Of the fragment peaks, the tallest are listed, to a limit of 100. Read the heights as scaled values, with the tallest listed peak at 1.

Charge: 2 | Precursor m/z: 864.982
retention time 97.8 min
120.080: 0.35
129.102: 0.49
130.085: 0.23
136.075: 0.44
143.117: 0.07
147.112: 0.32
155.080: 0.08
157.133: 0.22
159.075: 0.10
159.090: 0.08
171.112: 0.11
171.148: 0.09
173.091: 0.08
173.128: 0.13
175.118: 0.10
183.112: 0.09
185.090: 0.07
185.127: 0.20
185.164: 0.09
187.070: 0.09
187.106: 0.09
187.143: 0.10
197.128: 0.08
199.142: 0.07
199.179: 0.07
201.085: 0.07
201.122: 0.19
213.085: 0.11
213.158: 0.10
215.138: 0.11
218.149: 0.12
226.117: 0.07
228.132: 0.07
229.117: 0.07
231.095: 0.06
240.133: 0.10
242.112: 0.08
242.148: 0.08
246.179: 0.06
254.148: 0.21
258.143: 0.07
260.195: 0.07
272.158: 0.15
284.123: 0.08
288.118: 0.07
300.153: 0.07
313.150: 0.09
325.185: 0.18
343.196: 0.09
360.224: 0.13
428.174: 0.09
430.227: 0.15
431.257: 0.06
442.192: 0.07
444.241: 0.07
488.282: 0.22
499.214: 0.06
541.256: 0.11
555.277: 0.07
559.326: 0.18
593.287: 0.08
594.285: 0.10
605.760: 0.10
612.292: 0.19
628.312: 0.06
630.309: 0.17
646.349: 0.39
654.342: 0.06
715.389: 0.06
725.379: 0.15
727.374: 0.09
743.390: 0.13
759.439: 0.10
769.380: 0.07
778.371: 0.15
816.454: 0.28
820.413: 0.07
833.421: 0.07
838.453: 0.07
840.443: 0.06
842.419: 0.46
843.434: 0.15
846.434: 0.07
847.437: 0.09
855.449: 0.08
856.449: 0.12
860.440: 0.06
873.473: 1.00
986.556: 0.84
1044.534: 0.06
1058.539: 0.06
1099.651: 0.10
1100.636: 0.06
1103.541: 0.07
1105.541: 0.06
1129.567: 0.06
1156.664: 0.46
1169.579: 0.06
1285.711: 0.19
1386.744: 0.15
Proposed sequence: ALSASE(me)GILGGISAGANVK
ID confidence: 0.75
Close rivals: none of these (confidence 0.25)
Assignments: [(147.112, "y1"), (246.179, "y2"), (360.224, "y3"), (431.257, "y4"), (488.282, "y5"), (646.349, "y7"), (759.439, "y8"), (816.454, "y9"), (873.473, "y10"), (986.556, "y11"), (1099.651, "y12"), (1156.664, "y13"), (1386.744, "y15"), (185.127, "b2"), (272.158, "b3"), (343.196, "b4"), (430.227, "b5"), (630.309, "b7"), (743.390, "b8"), (129.102, "y1-H2O"), (130.085, "y1-NH3"), (254.148, "b3-H2O"), (325.185, "b4-H2O"), (555.277, "b6-H2O"), (612.292, "b7-H2O"), (725.379, "b8-H2O"), (838.453, "b9-H2O"), (157.133, "a2"), (143.117, "int(GI-CO)"), (159.075, "int(SA)"), (171.112, "int(GI)"), (173.091, "int(E(me)G-CO)"), (173.128, "int(LS-CO)"), (183.112, "int(LS-H2O)"), (201.085, "int(E(me)G)"), (201.122, "int(LS)"), (213.085, "int(SE(me)-H2O)"), (228.132, "int(LGG)"), (231.095, "int(SE(me))"), (240.133, "int(GIS-H2O)"), (258.143, "int(GIS)"), (288.118, "int(SE(me)G)")]

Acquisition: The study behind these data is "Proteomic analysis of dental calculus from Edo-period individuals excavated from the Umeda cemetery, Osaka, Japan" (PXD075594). Digestion was done with trypsin. Data were collected with HCD fragmentation on Q Exactive Plus.